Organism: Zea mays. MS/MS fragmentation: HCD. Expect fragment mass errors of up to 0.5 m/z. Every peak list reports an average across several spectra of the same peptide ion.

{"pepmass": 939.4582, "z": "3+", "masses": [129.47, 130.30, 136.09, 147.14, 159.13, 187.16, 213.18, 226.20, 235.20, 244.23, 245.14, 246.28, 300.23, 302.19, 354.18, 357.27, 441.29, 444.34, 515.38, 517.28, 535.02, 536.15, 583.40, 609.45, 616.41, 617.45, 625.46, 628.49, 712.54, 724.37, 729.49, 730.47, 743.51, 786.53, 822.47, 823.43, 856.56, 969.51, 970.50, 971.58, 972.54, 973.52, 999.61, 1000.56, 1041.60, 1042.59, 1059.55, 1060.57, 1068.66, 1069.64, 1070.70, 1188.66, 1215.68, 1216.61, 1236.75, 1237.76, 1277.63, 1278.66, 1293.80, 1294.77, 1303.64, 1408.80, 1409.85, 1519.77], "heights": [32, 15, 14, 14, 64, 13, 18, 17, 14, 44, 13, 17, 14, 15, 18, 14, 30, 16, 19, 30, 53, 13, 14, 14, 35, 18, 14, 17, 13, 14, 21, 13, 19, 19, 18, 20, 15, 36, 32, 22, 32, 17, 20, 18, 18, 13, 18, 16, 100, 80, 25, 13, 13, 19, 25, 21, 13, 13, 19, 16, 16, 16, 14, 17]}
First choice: SEHYVLGWSFAMDGPAPDIDIASLPK
P(correct): 0.99
PTMs: none; Formula: C129H190N30O39S; Explained intensity: 62%; Residues the ladder does not order: S1-H3, F10-A11, M12-D13, P15-A16
Fragment assignments: 136.09 = immonium Y, 147.14 = y(1), 159.13 = immonium W, 226.20 = y(2)-H2O, 244.23 = y(2), 354.18 = b(3), 357.27 = y(3), 444.34 = y(4), 515.38 = y(5), 517.28 = b(4), 535.02 = y(10) 2+, 616.41 = b(5), 617.45 = b(5) isotope, 628.49 = y(6), 729.49 = b(6), 743.51 = y(7), 786.53 = b(7), 856.56 = y(8), 971.58 = y(9), 972.54 = b(8), 973.52 = b(8) isotope, 1041.60 = b(9)-H2O, 1042.59 = b(9)-H2O isotope, 1059.55 = b(9), 1060.57 = b(9) isotope, 1068.66 = y(10), 1069.64 = y(10) isotope, 1188.66 = b(10)-H2O, 1236.75 = y(12), 1237.76 = y(12) isotope, 1277.63 = b(11), 1293.80 = y(13), 1294.77 = y(13) isotope, 1408.80 = y(14) or b(12)